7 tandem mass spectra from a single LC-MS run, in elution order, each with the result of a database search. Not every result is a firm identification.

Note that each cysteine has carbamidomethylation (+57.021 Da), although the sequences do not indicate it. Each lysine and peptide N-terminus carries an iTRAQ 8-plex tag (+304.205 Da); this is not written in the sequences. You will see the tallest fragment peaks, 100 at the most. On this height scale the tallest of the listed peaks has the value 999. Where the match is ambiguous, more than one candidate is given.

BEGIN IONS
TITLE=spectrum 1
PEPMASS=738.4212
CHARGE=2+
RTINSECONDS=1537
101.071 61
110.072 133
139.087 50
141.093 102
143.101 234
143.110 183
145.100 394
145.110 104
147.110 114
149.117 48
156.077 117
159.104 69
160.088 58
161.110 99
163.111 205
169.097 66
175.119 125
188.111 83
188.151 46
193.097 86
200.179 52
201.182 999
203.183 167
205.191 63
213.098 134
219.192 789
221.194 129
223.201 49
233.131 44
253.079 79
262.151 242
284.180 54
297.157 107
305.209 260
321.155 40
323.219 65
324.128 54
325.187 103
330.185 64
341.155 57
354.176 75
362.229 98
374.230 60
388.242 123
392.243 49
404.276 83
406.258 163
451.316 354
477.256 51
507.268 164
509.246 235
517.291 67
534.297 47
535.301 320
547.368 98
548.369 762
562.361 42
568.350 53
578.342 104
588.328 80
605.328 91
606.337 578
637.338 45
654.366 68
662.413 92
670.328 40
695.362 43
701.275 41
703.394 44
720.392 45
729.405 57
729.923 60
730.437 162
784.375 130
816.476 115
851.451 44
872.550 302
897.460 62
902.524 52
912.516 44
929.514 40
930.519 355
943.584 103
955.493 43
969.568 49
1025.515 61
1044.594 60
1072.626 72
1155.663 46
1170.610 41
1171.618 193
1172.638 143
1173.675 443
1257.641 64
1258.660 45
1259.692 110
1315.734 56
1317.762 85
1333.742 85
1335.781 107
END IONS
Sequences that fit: {"SDYNIQK": "75%"}
Ions assigned:
immonium Q 101.071
cleaved tag 305.209
b1 392.243
y1 451.316
b2 507.268
b3 670.328
prec-H2O^2 729.405
b4 784.375
b5 897.460
y5 969.568
b6 1025.515

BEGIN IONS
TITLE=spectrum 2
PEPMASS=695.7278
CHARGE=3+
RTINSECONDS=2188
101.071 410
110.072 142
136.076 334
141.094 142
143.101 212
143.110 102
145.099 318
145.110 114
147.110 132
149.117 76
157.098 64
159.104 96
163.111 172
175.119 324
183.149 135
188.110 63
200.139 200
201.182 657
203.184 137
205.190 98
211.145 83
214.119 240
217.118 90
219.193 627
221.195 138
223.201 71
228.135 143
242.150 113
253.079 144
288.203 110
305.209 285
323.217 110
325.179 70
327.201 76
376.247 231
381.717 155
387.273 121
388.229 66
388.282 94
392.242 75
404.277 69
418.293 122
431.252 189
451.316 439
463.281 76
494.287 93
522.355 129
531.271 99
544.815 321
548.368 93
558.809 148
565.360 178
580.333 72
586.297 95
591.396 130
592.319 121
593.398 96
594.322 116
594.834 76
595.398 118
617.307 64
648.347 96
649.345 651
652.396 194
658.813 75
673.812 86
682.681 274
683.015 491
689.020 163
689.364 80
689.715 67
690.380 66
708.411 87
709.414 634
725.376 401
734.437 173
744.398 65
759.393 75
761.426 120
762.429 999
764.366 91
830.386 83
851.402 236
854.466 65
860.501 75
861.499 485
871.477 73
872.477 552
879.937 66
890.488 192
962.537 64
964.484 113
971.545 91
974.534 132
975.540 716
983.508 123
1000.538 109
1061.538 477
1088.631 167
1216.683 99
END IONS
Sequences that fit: {"SRIEANILSCNAK selected as M+1": "30%", "SRIEANILSCN(+0.98)AK": "5%"}
Deamidation and a 13C precursor both add about 1 Da.
Ions assigned (first sequence):
cleaved tag 305.209
b1 392.242
b5^2 431.252
y1 451.316
y2 522.355
b7^2 544.815
prec-NH3^3 689.715
b5 861.499
b6 975.540
b7 1088.631

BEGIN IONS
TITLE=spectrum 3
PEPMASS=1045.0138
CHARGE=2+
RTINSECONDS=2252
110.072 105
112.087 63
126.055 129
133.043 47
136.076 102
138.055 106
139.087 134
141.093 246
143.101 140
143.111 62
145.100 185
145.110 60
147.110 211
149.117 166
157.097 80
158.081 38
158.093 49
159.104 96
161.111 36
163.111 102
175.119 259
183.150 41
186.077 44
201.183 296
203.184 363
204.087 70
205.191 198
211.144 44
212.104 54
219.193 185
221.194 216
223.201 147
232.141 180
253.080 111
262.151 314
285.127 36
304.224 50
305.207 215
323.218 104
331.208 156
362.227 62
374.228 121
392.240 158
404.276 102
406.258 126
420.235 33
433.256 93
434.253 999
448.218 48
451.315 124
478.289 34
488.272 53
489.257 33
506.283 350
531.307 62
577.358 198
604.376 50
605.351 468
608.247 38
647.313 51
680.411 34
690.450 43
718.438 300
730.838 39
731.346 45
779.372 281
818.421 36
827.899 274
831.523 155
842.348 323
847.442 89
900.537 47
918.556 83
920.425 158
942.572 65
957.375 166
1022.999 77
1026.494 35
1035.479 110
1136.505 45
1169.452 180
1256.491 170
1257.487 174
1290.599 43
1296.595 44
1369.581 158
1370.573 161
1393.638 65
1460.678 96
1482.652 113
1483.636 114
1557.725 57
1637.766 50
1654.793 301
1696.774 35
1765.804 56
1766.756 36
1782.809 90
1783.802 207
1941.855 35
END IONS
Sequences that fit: {"EPPPNLTDCIGNVDSR selected as M+1": "99%"}
Mods: only the fixed ones
Calculated mass: 2087.0260 Da
Protein match: Charged multivesicular body protein 5 (C7M84_011262, A0A423T208)
Location: 12-27
Residues the ladder does not order: P4-L6, T7-D8, C9-I10, G11-D14
Ions assigned:
immonium R-NH3 112.087
immonium C(cam) 133.043
y1-NH3 158.093
y1 175.119
y2 262.151
a1 406.258
b1 434.253
b2 531.307
y6 647.313
y13^2 730.838
y13^2 isotope 731.346
y14^2 779.372
y15^2 827.899
y8 920.425
y10 1136.505
y13 1460.678
y14 1557.725
y15-NH3 1637.766
y15 1654.793

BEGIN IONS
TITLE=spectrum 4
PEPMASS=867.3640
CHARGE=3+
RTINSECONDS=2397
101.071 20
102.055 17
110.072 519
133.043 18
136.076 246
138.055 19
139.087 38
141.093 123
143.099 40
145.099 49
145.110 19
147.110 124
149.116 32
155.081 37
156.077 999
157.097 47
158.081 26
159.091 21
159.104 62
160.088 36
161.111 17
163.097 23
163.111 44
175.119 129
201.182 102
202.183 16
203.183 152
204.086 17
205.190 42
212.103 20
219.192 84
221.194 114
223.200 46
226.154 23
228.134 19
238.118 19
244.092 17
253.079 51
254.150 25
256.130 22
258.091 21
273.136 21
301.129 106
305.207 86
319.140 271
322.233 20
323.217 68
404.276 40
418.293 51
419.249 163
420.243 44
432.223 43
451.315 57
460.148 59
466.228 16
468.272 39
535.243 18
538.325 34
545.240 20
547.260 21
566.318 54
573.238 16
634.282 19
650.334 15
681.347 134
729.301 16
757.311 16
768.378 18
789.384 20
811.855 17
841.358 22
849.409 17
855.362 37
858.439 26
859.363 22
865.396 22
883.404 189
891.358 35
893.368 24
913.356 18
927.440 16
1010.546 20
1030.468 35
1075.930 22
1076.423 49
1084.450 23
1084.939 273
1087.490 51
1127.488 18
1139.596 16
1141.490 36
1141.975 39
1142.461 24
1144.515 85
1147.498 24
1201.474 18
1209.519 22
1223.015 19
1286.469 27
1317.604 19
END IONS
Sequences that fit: unidentified

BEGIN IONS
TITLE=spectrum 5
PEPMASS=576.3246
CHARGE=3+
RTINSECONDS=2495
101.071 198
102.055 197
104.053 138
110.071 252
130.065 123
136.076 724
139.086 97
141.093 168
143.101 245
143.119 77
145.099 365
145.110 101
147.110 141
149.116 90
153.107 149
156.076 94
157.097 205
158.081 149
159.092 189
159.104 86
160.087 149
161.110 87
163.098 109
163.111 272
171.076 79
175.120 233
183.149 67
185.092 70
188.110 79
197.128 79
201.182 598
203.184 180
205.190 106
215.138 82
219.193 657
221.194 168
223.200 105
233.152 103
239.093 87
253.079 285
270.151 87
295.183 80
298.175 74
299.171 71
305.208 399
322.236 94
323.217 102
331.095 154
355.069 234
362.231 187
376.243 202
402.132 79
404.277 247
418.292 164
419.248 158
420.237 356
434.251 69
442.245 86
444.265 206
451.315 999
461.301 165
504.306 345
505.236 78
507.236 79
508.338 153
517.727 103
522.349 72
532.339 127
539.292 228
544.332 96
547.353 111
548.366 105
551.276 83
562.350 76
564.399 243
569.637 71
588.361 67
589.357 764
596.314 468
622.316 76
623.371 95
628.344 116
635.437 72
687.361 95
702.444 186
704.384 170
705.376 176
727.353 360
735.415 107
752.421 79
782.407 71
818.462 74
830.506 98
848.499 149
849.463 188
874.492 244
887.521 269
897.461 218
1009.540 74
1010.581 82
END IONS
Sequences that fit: {"GGIGIQGIMGPP(+15.99)GPR": "90%", "GGIGIQGIMGPPGP(+15.99)R": "5%"}
The doubt is over which residue is modified.
Mods: oxidation on P12
Calculated mass: 1725.9503 Da
Precursor error: +1.0 ppm
Protein match: Fibril-forming collagen alpha chain-like (C7M84_006818, A0A423TE44)
Location: 1371-1385
Peptide ends: one end was not made by the enzyme
Residues the ladder does not order: P12-P14
Ions assigned (first sequence):
immonium Q 101.071
immonium M 104.053
y1 175.120
y5^2 270.151
GIQ internal 299.171
b1 362.231
b2 419.248
y4 442.245
b3 532.339
y5 539.292
b4 589.357
y6 596.314
b5 702.444
y7 727.353
b6 830.506
b7 887.521
y9 897.461

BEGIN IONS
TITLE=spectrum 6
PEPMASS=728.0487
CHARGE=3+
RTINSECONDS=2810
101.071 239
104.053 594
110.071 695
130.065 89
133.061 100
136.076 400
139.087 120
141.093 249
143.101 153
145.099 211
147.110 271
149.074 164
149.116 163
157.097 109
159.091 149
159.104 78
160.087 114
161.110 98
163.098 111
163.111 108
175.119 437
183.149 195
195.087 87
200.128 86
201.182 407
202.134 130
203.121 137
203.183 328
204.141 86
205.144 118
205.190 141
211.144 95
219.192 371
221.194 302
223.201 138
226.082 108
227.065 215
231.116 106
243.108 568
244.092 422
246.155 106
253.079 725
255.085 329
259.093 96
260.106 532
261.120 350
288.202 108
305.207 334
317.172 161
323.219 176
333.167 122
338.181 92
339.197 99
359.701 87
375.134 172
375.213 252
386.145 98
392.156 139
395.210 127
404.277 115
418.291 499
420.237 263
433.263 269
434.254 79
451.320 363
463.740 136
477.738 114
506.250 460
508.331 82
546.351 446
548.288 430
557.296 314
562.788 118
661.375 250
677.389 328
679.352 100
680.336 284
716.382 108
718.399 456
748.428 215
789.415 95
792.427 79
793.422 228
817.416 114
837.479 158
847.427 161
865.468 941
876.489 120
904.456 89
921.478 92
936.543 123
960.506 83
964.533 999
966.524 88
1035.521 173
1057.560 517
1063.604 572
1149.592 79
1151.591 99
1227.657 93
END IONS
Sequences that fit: {"DHPYHGIPIMGGLWGAR selected as M+1": "99%"}
Mods: only the fixed ones
Calculated mass: 2180.1256 Da
Residues the ladder does not order: P3-Y4, G11-G15
Ions assigned:
immonium M 104.053
immonium H 110.071
immonium Y 136.076
immonium W 159.091
y1 175.119
y2 246.155
b1 420.237
b5^2 477.738
b6^2 506.250
b2 557.296
b7^2 562.788
y7 716.382
a4 789.415
b4 817.416
y8 847.427
y9 960.506
y10 1057.560
y12 1227.657

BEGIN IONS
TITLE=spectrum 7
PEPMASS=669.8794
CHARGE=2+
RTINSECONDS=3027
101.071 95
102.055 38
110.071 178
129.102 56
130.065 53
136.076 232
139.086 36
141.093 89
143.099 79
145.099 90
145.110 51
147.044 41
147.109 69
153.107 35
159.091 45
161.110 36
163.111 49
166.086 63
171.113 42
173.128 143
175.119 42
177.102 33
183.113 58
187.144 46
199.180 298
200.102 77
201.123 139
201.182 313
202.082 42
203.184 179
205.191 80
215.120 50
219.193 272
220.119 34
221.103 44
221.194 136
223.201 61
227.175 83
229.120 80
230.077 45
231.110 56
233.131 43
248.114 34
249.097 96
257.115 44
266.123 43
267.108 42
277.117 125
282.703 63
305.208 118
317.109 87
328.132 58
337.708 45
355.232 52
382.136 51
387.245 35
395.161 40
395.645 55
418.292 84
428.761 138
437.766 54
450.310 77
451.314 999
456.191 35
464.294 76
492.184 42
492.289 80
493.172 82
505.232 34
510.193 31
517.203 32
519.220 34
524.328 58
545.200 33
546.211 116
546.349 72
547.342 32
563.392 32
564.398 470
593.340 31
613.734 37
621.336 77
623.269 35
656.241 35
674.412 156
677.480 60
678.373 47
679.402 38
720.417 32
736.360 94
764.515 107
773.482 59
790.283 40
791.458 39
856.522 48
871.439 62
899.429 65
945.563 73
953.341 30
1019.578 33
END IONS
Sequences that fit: {"LGAQVTAVEF": "80%"}
Ions assigned:
immonium Q 101.071
immonium E 102.055
y1 166.086
y2-H2O 277.117
b1 418.292
b3 546.349
b4 674.412
b5 773.482
b6-H2O 856.522
b7 945.563

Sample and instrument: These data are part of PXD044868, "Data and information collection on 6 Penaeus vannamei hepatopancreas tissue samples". This sample is of Penaeus vannamei origin. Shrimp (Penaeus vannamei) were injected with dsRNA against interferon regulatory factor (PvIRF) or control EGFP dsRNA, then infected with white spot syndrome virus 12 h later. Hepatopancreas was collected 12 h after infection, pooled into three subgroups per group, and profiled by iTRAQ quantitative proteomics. Sample details: material: hepatopancreas; treatment: white spot syndrome virus infection; time: 12 h post infection. Proteolysis: trypsin. The data come from Q Exactive HF.